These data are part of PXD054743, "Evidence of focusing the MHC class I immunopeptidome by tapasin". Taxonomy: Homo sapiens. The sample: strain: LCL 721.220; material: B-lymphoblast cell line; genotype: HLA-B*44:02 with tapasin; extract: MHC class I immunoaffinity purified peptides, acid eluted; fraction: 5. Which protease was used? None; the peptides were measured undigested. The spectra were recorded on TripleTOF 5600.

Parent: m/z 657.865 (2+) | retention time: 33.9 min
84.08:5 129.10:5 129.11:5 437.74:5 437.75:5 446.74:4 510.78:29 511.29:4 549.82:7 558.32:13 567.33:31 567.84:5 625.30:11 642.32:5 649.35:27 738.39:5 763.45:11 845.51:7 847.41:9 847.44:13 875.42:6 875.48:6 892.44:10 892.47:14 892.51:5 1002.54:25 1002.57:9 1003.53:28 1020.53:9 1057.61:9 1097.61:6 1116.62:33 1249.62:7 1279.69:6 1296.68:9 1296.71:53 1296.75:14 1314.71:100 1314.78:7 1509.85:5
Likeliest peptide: QELDRLHKLY (0.99)
PTMs: none
Chemical formula: C59H95N17O17
Bonds covered: 5 of 9
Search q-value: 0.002
Protein match: Sodium channel and clathrin linker 1 (SCLT1, Q96NL6)
Observed mass: 1313.715 Da
Interpreted peaks: b7-H2O²⁺ (437.74), b7²⁺ (446.74), b8²⁺ (510.78), b9-H2O²⁺ (558.32), b9²⁺ (567.33), b5-NH3 (625.30), b5 (642.32), precursor-NH3²⁺ (649.35), b6-NH3 (738.39), b7-NH3 (875.42), b7 (892.47), b8-H2O (1002.54), b8-NH3 (1003.53), y8 (1057.61), b9-NH3 (1116.62), precursor (1314.71)